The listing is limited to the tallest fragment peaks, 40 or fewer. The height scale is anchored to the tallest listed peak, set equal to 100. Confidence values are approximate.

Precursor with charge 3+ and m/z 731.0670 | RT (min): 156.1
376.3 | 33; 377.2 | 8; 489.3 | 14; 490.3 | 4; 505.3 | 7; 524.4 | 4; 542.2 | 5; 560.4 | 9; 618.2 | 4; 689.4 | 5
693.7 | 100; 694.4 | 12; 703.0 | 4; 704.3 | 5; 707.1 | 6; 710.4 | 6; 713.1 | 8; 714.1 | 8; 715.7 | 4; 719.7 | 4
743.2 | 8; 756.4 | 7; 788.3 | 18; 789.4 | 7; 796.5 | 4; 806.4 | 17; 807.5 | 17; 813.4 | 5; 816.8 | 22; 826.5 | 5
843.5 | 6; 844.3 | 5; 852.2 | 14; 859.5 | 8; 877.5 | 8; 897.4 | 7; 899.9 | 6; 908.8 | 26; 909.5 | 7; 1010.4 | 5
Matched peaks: [(376.3, "y1"), (489.3, "y2"), (560.4, "y3"), (689.4, "y4"), (877.5, "y6"), (693.7, "y11++"), (806.4, "b7"), (852.2, "b16++"), (908.8, "b17++"), (859.5, "y6-H2O"), (542.2, "b5-H2O"), (788.3, "b7-H2O"), (807.5, "b15-H2O++ or y13-H2O++"), (816.8, "y13++ or b15++"), (377.2, "y1 isotope"), (490.3, "y2 isotope"), (789.4, "b7-H2O isotope")]
Peptide matches:
- ETETVFVPVIQAGMEALK(tmt) | high
Modifications: a TMT 6/10/11-plex tag on K18 | Formula: C96[13C]4H164N21[15N]O30S | Monoisotopic mass: 2190.1809 Da | Precursor error: -0.8 ppm | Intensity explained: 69% | Bond coverage: 6 of 17 | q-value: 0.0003 | Species: Homo sapiens | Observed mass: 2190.179 Da

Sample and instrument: Sampled organism(s): Homo sapiens. Chemoproteomic target identification for a tau-aggregate clearing compound: SH-SY5Y cells were treated with photoaffinity/alkyne probe compounds with or without excess competitor compound, and probe-labelled proteins were enriched and quantified by TMT multiplexing. The study aims to find the protein targets (e.g. ER thioredoxin-domain proteins) that mediate tau aggregate clearance. Sample details: strain: SH-SY5Y; material: cell lysate; extract: streptavidin enrichment of probe-labelled proteins. Protein cleavage by trypsin. Instrument used: Orbitrap Fusion Lumos. Fragmentation used: CID. The fragment scans are low resolution (about ±0.5 m/z).